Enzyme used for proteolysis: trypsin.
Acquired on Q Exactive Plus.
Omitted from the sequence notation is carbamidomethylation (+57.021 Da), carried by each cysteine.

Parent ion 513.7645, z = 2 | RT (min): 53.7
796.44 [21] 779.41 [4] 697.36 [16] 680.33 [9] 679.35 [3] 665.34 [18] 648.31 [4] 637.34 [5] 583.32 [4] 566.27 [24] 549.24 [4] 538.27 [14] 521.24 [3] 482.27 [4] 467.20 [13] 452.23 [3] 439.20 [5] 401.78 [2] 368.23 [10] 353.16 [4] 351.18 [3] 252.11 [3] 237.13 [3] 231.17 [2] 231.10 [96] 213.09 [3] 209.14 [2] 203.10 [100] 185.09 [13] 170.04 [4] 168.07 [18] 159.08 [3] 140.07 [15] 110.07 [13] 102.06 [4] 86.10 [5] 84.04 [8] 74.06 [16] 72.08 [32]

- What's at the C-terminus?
  Leucine or isoleucine (L/I).

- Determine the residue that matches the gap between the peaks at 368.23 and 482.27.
  The separation is 114.04, consistent with asparagine (N) at residue mass 114.04.

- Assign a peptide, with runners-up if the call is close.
  TEVNTNHVL
Reliability: confident, 99%

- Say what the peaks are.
  72.08: immonium V
74.06: a1
84.04: immonium E-H2O
86.10: immonium L/I
102.06: immonium E
110.07: immonium H
203.10: a2
209.14: internal-HV-CO
213.09: b2-H2O
231.10: b2
231.17: y2
237.13: internal-HV
252.11: internal-NH
351.18: internal-NHV
353.16: internal-TNH
368.23: y3
439.20: b8-H2O++
452.23: internal-TNHV
467.20: internal-NTNH
482.27: y4
583.32: y5
679.35: y6-H2O
680.33: y6-NH3
697.36: y6
779.41: y7-NH3
796.44: y7